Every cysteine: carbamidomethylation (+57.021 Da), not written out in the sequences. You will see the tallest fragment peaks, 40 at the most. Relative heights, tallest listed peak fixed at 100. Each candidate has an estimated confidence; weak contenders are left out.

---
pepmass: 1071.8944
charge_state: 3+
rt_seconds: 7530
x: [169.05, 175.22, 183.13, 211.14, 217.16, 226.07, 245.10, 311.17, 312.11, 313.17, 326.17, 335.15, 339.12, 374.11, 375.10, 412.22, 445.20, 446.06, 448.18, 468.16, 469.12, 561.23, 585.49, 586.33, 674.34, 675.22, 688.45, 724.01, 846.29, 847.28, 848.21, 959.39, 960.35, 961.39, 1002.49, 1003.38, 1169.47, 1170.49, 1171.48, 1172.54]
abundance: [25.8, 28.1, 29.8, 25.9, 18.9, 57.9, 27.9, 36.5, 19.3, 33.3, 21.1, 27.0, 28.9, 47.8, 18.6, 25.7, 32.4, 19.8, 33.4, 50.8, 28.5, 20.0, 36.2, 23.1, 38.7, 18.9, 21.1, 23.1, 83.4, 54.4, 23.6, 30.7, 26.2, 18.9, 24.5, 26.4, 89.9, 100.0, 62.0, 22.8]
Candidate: DKPTNVLSFPFEAPAGIEMPLLGDLIICR 0.90
Mass error: -0.0 ppm; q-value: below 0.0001; Stretches of unproven order: D1-F9, P10-E12, P14-M19, P20-L21, G23-D24
Peak labels: y1 175.22, y2 335.15, y3 448.18, y4 561.23, y5 674.34, y7 846.29, y8 959.39, y10 1169.47, y10^2 585.49, b9 1002.49, b12^2 688.45, b13^2 724.01, b2-H2O 226.07, a3 313.17, y5 13C 675.22, y7 13C 847.28

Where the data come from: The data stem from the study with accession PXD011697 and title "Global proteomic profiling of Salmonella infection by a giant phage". The sample was taken from Salmonella phage SPN3US. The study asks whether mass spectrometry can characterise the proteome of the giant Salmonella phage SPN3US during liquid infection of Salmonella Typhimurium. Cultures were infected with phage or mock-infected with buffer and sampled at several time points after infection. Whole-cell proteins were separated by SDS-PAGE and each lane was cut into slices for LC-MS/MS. Sample conditions: material: cells; medium: M9CA medium with glucose. The protease used was trypsin. Acquired on Orbitrap Fusion Lumos. Fragment m/z values are accurate only to about 0.5.